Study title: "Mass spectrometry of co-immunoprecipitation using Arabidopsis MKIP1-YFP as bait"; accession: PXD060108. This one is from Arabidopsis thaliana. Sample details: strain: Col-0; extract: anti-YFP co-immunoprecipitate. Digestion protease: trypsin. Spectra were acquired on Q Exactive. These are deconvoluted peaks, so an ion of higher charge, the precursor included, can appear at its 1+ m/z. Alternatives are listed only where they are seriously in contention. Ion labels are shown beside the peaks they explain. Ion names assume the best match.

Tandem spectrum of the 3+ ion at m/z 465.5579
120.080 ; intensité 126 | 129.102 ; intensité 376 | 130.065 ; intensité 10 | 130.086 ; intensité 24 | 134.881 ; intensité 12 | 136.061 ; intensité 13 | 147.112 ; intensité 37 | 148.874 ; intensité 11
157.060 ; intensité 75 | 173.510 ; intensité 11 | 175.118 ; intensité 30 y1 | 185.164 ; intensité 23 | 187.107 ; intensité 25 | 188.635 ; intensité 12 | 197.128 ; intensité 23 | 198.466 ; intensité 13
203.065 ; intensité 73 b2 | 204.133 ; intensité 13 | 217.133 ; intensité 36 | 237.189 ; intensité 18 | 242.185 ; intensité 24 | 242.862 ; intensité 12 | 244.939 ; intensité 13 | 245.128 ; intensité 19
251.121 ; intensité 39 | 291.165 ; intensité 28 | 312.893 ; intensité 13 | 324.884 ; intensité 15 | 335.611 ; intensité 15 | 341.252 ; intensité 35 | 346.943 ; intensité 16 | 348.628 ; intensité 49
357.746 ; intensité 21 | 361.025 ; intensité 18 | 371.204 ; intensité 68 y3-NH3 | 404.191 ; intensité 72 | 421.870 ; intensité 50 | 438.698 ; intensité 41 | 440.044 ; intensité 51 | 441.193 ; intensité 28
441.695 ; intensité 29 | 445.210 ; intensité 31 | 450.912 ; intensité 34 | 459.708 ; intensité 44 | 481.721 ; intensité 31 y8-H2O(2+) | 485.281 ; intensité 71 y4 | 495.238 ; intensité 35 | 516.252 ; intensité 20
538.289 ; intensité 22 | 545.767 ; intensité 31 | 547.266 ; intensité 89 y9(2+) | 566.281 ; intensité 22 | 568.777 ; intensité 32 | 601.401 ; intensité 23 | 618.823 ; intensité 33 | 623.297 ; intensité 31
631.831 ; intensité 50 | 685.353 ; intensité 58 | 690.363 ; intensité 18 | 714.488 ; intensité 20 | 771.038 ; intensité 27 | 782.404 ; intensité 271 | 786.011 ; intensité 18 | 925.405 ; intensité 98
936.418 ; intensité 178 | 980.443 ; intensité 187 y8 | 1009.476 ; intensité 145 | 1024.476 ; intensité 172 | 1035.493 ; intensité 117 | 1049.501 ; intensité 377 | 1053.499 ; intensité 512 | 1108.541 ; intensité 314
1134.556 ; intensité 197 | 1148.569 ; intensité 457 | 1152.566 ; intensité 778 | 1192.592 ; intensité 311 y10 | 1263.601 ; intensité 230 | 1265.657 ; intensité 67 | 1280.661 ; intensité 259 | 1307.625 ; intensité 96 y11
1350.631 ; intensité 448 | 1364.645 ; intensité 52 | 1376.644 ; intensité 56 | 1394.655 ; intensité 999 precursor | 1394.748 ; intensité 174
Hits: {"SDVLENLTPNVR with a calcium ion in place of two protons (+37.947 Da) (unlocalised)": 0.40}
Neutral mass: 1393.652 Da